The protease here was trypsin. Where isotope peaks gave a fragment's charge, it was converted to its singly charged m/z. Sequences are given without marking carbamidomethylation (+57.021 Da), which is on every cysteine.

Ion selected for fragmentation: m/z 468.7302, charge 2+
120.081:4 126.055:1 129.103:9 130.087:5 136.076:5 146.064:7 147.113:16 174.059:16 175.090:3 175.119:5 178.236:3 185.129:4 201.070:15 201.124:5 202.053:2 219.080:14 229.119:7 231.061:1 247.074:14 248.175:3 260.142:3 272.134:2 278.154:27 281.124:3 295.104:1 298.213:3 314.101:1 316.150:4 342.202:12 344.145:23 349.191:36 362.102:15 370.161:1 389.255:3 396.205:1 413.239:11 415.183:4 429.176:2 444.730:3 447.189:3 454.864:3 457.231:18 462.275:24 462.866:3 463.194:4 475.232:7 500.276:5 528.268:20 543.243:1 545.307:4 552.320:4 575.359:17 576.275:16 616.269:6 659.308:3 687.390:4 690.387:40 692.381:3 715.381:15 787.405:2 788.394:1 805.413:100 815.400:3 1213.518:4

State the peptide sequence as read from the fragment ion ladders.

Precursor m/z 468.7302, charge 2+, neutral mass 935.446 Da.

y series, reading in from the C-terminus, initial value water plus a proton (19.018):
y1 147.113: +128.095 = K
y2 278.154: +131.041 = M
y3 349.191: +71.037 = A
y4 462.275: +113.084 = L/I
y5 575.359: +113.084 = L/I
y6 690.387: +115.028 = D
y7 805.413: +115.026 = D
Difference between MH+ and the last y ion: 131.04 = M

b series, reading in from the N-terminus, initial value a proton (1.007):
b2 247.074: +246.067 = a gap (could be D + M, in either order)
b3 362.102: +115.028 = D
b? 659.308: +297.206 = residues left unassigned
MH+ less water exceeds the last b ion by 259.13, corresponding to a gap (could be K + M, in either order)

For the matched peptide, MDDILAMK, the calculated mass is 935.446 Da. Note that the steps do not separate L from I.

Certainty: confident
Fragment ions:
y1-H2O: 129.103
y1-NH3: 130.087
y1: 147.113
internal LA: 185.129
internal DI-CO: 201.124
a2: 219.080
internal DI: 229.119
internal DD: 231.061
b2: 247.074
y2-H2O: 260.142
y2: 278.154
internal ILA: 298.213
internal DIL: 342.202
internal DDI: 344.145
y3: 349.191
b3: 362.102
internal DILA: 413.239
internal DDIL: 457.231
y4: 462.275
y5: 575.359
b6: 659.308
y6: 690.387
y7-H2O: 787.405
y7-NH3: 788.394
y7: 805.413